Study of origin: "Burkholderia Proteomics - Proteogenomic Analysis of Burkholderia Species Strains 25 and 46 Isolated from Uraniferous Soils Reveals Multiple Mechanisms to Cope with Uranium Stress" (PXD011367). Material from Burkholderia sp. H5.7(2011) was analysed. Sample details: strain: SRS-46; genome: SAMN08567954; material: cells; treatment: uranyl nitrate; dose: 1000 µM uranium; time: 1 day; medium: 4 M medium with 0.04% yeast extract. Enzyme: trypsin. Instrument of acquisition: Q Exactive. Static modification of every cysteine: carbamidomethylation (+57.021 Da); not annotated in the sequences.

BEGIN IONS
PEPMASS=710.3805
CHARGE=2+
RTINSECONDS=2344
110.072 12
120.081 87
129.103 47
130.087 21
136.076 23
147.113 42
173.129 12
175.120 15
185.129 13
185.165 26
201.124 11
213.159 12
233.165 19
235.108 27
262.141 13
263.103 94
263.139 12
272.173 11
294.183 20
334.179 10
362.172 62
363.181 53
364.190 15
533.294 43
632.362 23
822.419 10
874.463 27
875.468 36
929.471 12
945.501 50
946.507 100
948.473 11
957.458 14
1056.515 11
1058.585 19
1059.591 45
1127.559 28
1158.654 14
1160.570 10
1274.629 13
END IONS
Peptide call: FDVIANQVGITDK
Chance of being right: 0.99
Other candidates: none in contention
Modified residues: none
Error: +4.2 ppm
Matched intensity: 55%
Bonds covered: 8 of 12
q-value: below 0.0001
Marked peaks:
120.08  imm. F
129.10  y1-H2O
130.09  y1-NH3
147.11  y1
185.13  int IA
185.17  int VI-CO
213.16  int VI
235.11  a2
262.14  y2
263.10  b2
334.18  a3
362.17  b3
533.29  y5
632.36  y6
874.46  y8
945.50  y9
1058.59  y10